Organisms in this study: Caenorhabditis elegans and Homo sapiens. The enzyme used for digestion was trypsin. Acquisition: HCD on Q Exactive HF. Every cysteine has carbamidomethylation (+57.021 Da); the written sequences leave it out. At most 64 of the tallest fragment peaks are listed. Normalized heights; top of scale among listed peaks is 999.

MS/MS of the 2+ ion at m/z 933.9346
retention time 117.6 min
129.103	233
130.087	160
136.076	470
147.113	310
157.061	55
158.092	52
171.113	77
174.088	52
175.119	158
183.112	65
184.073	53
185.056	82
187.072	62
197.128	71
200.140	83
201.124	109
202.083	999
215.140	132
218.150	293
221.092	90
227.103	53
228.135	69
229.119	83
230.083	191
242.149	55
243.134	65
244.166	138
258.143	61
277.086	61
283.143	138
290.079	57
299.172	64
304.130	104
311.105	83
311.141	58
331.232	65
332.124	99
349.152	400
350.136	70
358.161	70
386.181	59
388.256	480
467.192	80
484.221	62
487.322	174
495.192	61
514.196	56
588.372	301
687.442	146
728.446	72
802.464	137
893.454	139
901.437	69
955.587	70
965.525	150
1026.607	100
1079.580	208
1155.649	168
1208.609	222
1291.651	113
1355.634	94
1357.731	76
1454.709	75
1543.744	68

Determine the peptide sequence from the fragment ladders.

The precursor at m/z 933.9346, charge 2+, has a neutral mass of 1865.855 Da.

y series, C-terminal end first, starting from the mass of water plus a proton (19.018):
y1 147.113: +128.095 = K
y2 218.150: +71.037 = A
y3 331.232: +113.082 = L/I
y4 388.256: +57.024 = G
y5 487.322: +99.066 = V
y6 588.372: +101.050 = T
y7 687.442: +99.070 = V
y8 802.464: +115.022 = D
y9 965.525: +163.061 = Y
y10 1079.580: +114.055 = N
y11 1208.609: +129.029 = E
y12 1355.634: +147.025 = M(+15.99)
Between the last y ion and the whole peptide (MH+): 511.23 = an unread stretch

b series, N-terminal residue first, counted from a proton (1.007):
b2 202.083: +201.076 = a gap that could be N + S
b3 349.152: +147.069 = F

Given the precursor mass, the b ion at 349.152 and the y ion at 1355.634 break bonds that are 163.08 apart: Y

These singly charged ions give only part of the sequence: {201.076}FYM(+15.99)ENYDVTVGLAK. Each L may be isoleucine.

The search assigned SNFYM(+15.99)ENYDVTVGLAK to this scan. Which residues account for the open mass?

SN accounts for the 201.076 gap (calc. 201.075).
Whole peptide: calculated 1865.851 Da, measured 1865.855.

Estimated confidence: confident, 99%
Peaks accounted for: y1 (147.113), y2 (218.150), y3 (331.232), y4 (388.256), y5 (487.322), y6 (588.372), y7 (687.442), y8 (802.464), y9 (965.525), y10 (1079.580), y11 (1208.609), y12 (1355.634), b2 (202.083), b3 (349.152), y1-18 (129.103), y1-17 (130.087), y2-18 (200.140), y2-17 (201.124), y12-64 (1291.651), y13-64 (1454.709), b2-18 (184.073), b2-17 (185.056), b3-17 (332.124), b4-17 (495.192), a2 (174.088), int GL (171.113), int GLA (242.149), int TVG (258.143), int M(+15.99)E (277.086), int FY-28 (283.143), int YM(+15.99) (311.105), int FY (311.141), Imm-Y (136.076)